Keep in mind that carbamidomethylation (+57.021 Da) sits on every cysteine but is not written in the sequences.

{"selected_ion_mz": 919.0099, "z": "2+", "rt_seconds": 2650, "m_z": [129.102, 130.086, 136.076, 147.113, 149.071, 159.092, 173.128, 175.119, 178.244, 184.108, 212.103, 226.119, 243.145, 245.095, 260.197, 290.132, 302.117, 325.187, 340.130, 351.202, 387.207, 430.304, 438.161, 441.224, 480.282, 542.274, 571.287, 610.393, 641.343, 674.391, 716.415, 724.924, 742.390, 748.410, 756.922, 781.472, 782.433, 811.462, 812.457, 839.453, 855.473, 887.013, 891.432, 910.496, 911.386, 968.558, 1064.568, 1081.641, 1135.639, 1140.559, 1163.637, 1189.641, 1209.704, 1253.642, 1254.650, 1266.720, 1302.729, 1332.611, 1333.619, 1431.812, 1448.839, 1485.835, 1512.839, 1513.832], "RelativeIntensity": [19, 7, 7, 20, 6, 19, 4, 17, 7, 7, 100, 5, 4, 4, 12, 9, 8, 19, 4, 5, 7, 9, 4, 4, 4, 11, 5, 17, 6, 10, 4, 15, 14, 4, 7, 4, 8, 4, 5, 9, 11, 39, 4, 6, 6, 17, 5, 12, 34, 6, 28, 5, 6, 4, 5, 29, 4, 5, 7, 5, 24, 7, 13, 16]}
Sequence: (+26.02)-ANIPGFRPGQVPM(+15.99)GLLK (more likely than not)
Observed mass: 1836.005 Da
Identified fragments:
129.102: y1-H2O
130.086: y1-NH3
147.113: y1
184.108: a2
212.103: b2
260.197: y2
302.117: internal PM(+15.99)G
325.187: b3
430.304: y4
610.393: y6-CH4SO
674.391: y6
724.924: y14-CH4SO++
748.410: y14-NH3++
756.922: y14++
782.433: b7
887.013: parent-CH4SO++
910.496: parent-NH3++
1064.568: b10
1135.639: a11
1163.637: b11
1448.839: y14-CH4SO
1512.839: y14
1513.832: b15-CH4SO

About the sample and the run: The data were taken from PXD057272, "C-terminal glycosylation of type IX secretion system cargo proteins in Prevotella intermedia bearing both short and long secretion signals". Sample organism: Prevotella intermedia ATCC 25611 = DSM 20706. Experimental condition: strain: ATCC 25611; medium: brain-heart infusion and tryptic soy broth with hemin, vitamin K and cysteine; time: 24 h growth. Proteolytic enzyme: trypsin. Data acquired on Orbitrap Fusion Lumos.